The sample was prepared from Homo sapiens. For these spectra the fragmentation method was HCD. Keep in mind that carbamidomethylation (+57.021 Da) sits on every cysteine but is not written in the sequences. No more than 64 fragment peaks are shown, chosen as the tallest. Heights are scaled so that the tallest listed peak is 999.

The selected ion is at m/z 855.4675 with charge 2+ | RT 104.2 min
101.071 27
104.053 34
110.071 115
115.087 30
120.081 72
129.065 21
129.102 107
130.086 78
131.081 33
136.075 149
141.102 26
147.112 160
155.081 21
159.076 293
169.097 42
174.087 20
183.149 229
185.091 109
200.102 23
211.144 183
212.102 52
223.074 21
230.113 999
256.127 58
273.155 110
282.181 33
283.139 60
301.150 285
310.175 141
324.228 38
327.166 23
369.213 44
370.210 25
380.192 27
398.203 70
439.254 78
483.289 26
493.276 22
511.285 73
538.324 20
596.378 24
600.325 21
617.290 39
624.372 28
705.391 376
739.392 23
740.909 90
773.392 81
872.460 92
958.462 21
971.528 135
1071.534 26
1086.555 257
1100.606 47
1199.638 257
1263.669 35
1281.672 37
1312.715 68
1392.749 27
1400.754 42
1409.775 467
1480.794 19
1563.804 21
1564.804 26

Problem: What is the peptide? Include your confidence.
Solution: TGAAPIIDVVRSGYYK
Probability correct: 90%

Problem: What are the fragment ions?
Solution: 230.11 b_3+, 1409.78 y_12+, 705.39 y_12++, 159.08 b_2+, 301.15 b_4+, 1086.56 y_9+, 1199.64 y_10+, 183.15 internal PI-CO, 211.14 internal PI, 147.11 y_1+, 136.08 Imm-Y, 310.18 y_2+, 971.53 y_8+, 273.16 a_4+, 129.10 y_1-H2O+, 872.46 y_7+, 740.91 y_13++, 773.39 y_6+, 439.25 internal PIID, 130.09 y_1-NH3+, 511.29 b_6+, 398.20 b_5+, 1312.72 y_11+, 283.14 b_4-H2O+, 212.10 b_3-H2O+, 169.10 internal AP, 1400.75 b_14+, 617.29 y_5+, 324.23 internal PII, 282.18 internal API, 131.08 a_2+, 624.37 b_7+, 1392.75 y_12-NH3+, 380.19 b_5-H2O+, 101.07 internal GA-CO, 483.29 a_6+, 1564.80 b_15+ 13C, 141.10 internal AP-CO, 370.21 a_5+, 596.38 a_7+, 739.39 b_8+, 200.10 internal GAA, 493.28 b_6-H2O+, 129.07 internal GA, 600.33 y_10++, 1563.80 b_15+, 538.32 internal PIIDV

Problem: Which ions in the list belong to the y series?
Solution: y1, y2, y5, y6, y7, y8, y9, y10, y11, y12 and y13.

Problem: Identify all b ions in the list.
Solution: b2, b3, b4, b5, b6, b7, b8, b14 and b15.

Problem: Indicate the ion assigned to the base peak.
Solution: That peak, m/z 230.113, is b_3+: the first 3 residues (TGA), charge 1+.

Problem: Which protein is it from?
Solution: Large ribosomal subunit protein uL15 (RPL27A, P46776), residues 95 to 110.